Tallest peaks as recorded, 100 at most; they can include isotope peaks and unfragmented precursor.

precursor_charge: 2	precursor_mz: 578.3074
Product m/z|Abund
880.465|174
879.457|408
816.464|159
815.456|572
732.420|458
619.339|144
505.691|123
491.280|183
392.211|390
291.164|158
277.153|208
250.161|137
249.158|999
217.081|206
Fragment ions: 291.164 is y3 | 392.211 is y4 | 491.280 is y5 | 619.339 is y6 | 732.420 is y7 | 879.457 is y8 | 277.153 is b2 | 815.456 is y8-CH4SO | 249.158 is a2 | 250.161 is a2 iso1 | 816.464 is y8-CH4SO iso1 | 880.465 is y8 iso1
Candidate: YLM[Oxidation]LQVTGSK, 99%
PTMs: oxidation on M3; Precursor mass error: -0.3 ppm; Bond coverage: 6 of 9; Precursor neutral mass: 1154.600 Da; Residues the ladder does not order: Y1-L2, G8-K10

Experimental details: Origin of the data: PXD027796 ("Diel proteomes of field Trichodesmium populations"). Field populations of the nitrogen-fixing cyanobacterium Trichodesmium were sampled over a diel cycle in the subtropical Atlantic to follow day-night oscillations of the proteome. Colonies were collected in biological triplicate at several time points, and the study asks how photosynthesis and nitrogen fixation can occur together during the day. Sample conditions: organism: Trichodesmium; material: colonies of mixed morphology; setting: open ocean surface, subtropical Atlantic; extract: SDS protein extract, tryptic digest. For digestion, trypsin was used. The mass spectrometer was Q Exactive HF.